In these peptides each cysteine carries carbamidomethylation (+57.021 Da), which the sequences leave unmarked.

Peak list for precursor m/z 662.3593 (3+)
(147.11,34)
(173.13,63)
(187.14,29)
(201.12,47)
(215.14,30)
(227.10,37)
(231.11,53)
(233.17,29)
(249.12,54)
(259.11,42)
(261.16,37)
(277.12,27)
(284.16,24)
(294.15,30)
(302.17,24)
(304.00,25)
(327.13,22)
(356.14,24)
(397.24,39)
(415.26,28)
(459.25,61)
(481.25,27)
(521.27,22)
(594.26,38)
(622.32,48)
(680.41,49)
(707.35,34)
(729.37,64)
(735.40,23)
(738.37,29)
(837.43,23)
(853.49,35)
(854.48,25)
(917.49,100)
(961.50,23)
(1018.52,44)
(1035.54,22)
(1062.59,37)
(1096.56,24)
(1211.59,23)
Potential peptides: {"TVTLIPGDGIGPEISAAVM[Oxidation]K": "confident"}
Monoisotopic mass: 1984.0551 Da
Share of listed intensity explained: 39%
Backbone bonds with an ion: 10 of 19
Source protein: Isocitrate dehydrogenase [NAD] subunit alpha, mitochondrial (IDH3A, P41563)
Protein positions: 33-52
Species: Bos taurus
Measured neutral mass: 1984.056 Da
Order not shown by the fragments: T1-V2, P6-I10, P12-E13, S15-V18
Fragment ions: y15 2+ (729.37), a2 (173.13), y6 (622.32), b2 (201.12), y10 (1018.52), b4-H2O (397.24), y1 (147.11), y2 (294.15), b4 (415.26), y2-NH3 (277.12), y9 2+ (481.25), b3-H2O (284.16), b3 (302.17), y7 (735.40), y9 (961.50), internal PGDG (327.13)

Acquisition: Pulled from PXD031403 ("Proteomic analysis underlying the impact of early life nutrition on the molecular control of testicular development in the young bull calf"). Biological source: Bos taurus. Sample conditions: material: testes parenchyma. The protein sample was treated with trypsin for digestion. Acquisition: HCD on Q Exactive.